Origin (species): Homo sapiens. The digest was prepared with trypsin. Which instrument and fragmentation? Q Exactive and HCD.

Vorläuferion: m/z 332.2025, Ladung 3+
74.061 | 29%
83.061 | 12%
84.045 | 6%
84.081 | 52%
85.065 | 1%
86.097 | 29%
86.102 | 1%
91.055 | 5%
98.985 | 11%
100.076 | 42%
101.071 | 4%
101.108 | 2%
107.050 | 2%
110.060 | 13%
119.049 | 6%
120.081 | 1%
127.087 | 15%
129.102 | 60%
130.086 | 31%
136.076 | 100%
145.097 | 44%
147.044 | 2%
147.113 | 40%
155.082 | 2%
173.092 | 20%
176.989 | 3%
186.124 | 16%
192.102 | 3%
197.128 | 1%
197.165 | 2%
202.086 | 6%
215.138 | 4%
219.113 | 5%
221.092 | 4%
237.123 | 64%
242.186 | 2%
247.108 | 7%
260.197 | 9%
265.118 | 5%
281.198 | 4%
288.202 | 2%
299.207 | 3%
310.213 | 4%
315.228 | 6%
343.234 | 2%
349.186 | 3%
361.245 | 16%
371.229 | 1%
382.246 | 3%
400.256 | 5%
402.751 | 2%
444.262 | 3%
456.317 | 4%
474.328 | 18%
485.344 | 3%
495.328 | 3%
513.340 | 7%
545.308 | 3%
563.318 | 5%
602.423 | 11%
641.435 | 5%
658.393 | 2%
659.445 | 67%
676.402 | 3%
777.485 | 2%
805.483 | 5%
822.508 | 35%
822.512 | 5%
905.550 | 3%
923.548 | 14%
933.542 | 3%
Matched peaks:
136.076,immonium Y
659.445,y6
237.123,int TY-CO
129.102,y1-H2O
84.081,immonium K-NH3
145.097,a2
147.113,y1
822.508,y7
130.086,y1-NH3
74.061,y1++
86.097,immonium L/I
173.092,b2
474.328,y4
361.245,y3
186.124,int GK
923.548,y8
602.423,y5
260.197,y2
247.108,int TY-H2O
400.256,int GKLT
265.118,int TY
641.435,y6-H2O
805.483,y7-NH3
456.317,y4-H2O
221.092,int YG
215.138,int LT
349.186,int YGK
299.207,int GKL
905.550,y8-H2O
155.082,b2-H2O
343.234,y3-H2O
402.751,y7-H2O++
242.186,y2-H2O
101.108,immonium K
197.128,int LT-H2O
Interpretation: ATYGKLTLK - firm
Molecular formula: C46H79N11O13 | Error: -0.2 ppm | Matched intensity: 78% | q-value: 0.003 | From protein: Green fluorescent protein (GFP, P42212) | Position in protein: 37-45 | Species: Aequorea victoria | Peptide ends: one end was not made by the enzyme | Stretches of unproven order: none